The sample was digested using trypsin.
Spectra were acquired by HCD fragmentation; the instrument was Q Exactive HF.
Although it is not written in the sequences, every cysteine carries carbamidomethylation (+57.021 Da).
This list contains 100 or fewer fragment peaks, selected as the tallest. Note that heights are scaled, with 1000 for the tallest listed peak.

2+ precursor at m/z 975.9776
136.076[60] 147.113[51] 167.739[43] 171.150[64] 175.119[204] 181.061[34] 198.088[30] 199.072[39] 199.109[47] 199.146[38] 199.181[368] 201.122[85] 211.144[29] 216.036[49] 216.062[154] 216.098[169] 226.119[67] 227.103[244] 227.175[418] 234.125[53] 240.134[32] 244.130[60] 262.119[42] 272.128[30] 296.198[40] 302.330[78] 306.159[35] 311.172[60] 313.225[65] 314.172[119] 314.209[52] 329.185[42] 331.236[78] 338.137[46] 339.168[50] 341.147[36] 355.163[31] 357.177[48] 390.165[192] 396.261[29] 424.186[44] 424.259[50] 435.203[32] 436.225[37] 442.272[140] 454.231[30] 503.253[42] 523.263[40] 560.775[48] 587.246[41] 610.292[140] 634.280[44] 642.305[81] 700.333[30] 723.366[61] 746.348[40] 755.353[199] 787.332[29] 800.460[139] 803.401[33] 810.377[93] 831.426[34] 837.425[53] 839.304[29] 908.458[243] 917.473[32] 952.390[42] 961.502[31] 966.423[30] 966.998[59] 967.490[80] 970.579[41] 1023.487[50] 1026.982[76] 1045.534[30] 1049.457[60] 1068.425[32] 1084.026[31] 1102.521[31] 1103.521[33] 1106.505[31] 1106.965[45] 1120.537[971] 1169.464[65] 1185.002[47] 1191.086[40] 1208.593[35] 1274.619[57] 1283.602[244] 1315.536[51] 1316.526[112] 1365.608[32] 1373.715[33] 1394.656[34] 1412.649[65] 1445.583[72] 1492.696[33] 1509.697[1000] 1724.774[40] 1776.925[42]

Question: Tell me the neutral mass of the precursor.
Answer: 1949.941 Da, i.e. (m/z − 1.00728) × 2.

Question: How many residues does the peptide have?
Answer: It has 17 residues.

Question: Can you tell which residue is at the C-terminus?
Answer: That is arginine (R).

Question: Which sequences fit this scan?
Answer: LLSQPEYPDANISSFNR - near certain, 99%

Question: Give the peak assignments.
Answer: 1509.697 -> y(13), 1120.537 -> y(10), 227.175 -> b(2), 199.181 -> a(2), 1283.602 -> y(11), 227.103 -> int(PE), 908.458 -> y(8), 175.119 -> y(1), 755.353 -> y(13)++, 390.165 -> int(PEY), 216.098 -> int(SQ), 610.292 -> y(5), 442.272 -> b(4), 810.377 -> y(14)-H2O++, 201.122 -> int(LS), 642.305 -> y(11)++, 226.119 -> int(QP), 1412.649 -> y(12), 311.172 -> int(LSQ-H2O), 136.076 -> imm. Y, 234.125 -> int(FN-CO), 837.425 -> y(7), 314.209 -> b(3), 424.259 -> b(4)-H2O, 1023.487 -> y(9), 560.775 -> y(10)++, 199.109 -> int(PE-CO), 329.185 -> int(LSQ), 262.119 -> int(FN), 746.348 -> y(13)-H2O++, 523.263 -> y(4), 296.198 -> b(3)-H2O, 1724.774 -> y(15), 436.225 -> y(3), 831.426 -> b(7), 1103.521 -> y(10)-NH3, 355.163 -> int(QPE), 1102.521 -> y(10)-H2O, 198.088 -> int(SQ-H2O)

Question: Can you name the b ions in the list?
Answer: b2, b3, b4 and b7.

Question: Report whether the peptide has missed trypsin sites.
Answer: None.